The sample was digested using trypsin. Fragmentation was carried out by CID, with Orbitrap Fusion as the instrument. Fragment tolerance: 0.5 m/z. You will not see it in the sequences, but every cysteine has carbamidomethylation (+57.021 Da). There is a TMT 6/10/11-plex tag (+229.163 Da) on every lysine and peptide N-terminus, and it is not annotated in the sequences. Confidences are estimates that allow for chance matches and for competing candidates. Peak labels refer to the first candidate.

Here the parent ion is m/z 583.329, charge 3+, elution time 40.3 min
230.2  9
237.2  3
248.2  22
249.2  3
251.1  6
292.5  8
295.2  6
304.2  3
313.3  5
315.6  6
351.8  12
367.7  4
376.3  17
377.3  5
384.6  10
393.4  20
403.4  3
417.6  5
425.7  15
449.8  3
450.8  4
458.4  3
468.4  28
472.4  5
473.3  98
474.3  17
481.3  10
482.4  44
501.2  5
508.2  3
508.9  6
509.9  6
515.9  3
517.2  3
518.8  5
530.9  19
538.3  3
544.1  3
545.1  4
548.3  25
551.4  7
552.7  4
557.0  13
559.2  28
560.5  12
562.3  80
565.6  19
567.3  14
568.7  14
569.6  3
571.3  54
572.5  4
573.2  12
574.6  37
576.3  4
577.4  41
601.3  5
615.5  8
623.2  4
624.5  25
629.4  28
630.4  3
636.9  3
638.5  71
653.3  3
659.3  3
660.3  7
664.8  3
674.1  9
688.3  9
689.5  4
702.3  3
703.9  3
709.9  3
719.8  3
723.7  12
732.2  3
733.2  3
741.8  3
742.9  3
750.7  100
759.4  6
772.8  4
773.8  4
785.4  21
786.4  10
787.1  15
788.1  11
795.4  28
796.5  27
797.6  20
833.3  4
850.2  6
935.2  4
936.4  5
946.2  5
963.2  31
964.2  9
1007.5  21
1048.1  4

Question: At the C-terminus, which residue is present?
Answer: Lysine (K).

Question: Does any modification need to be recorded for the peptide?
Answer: Nope.

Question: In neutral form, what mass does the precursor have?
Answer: From (m/z − 1.00728) × 3 we get 1746.965 Da.

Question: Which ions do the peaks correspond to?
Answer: {"y1": 376.3, "y1 13C": 377.3, "y5^2": 393.4, "b5^2": 425.7, "y6^2": 449.8, "y2": 473.3, "y2 13C": 474.3, "b6^2": 482.4, "b2": 501.2, "b7^2": 530.9, "b8^2": 574.6, "parent-H2O^3": 577.4, "y3": 601.3, "y9^2": 624.5, "b9-H2O^2": 629.4, "b9^2": 638.5, "y4": 688.3, "y5": 785.4, "y5 13C": 786.4}

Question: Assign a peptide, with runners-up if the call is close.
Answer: RDEYGLPSQPK - very strong